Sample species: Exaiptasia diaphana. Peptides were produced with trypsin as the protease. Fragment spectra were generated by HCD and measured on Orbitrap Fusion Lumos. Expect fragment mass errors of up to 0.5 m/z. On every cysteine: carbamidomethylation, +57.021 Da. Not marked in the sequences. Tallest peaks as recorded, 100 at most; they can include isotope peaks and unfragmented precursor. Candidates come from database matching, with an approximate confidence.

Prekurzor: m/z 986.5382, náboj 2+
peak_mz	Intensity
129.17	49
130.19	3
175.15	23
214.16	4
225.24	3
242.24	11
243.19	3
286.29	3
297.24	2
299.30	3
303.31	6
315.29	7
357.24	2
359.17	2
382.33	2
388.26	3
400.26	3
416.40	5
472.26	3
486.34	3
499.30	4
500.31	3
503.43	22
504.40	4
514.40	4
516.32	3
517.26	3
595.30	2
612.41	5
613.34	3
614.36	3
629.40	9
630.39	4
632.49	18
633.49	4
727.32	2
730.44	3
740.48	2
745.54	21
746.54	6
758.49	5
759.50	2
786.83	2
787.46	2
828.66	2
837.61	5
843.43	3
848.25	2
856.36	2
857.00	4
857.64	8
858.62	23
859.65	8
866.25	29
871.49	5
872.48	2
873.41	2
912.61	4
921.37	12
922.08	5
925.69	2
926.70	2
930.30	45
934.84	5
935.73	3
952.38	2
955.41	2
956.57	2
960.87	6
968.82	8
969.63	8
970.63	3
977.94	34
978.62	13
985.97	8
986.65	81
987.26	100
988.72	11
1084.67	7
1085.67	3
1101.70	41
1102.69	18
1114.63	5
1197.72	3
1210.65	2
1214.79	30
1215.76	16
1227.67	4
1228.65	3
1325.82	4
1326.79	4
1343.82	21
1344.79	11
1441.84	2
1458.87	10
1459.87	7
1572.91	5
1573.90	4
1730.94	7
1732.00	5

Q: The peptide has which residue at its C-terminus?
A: R, that is, arginine.

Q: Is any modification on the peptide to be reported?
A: No, nothing to report.

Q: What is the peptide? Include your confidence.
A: LKGTNDELNELLESLKR (99%)

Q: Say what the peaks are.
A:
175.15 y1
214.16 a2
225.24 b2-NH3
242.24 b2
286.29 y2-NH3
299.30 b3
303.31 y2
382.33 b4-H2O
400.26 b4
416.40 y3
503.43 y4
504.40 y4 iso1
514.40 b5
612.41 b6-NH3
629.40 b6
630.39 b6 iso1
632.49 y5
633.49 y5 iso1
730.44 a7
740.48 b7-H2O
745.54 y6
746.54 y6 iso1
758.49 b7
759.50 b7 iso1
837.61 y14^2
857.00 y15-H2O^2
858.62 y7
859.65 y7 iso1
866.25 y15^2
871.49 b8
872.48 b8 iso1
930.30 y16^2
969.63 y8-H2O
977.94 parent-H2O^2
1084.67 y9-NH3
1085.67 y9-NH3 iso1
1101.70 y9
1102.69 y9 iso1
1114.63 b10
1197.72 y10-NH3
1210.65 b11-NH3
1214.79 y10
1215.76 y10 iso1
1227.67 b11
1228.65 b11 iso1
1325.82 y11-H2O
1326.79 y11-NH3
1343.82 y11
1344.79 y11 iso1
1458.87 y12
1459.87 y12 iso1
1572.91 y13
1573.90 y13 iso1
1730.94 y15
1732.00 y15 iso1

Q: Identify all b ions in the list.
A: b2, b3, b4, b5, b6, b7, b8, b10 and b11.

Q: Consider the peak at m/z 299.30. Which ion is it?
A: For m/z 299.30, the assignment is b3: the first 3 residues (LKG), charge 1+.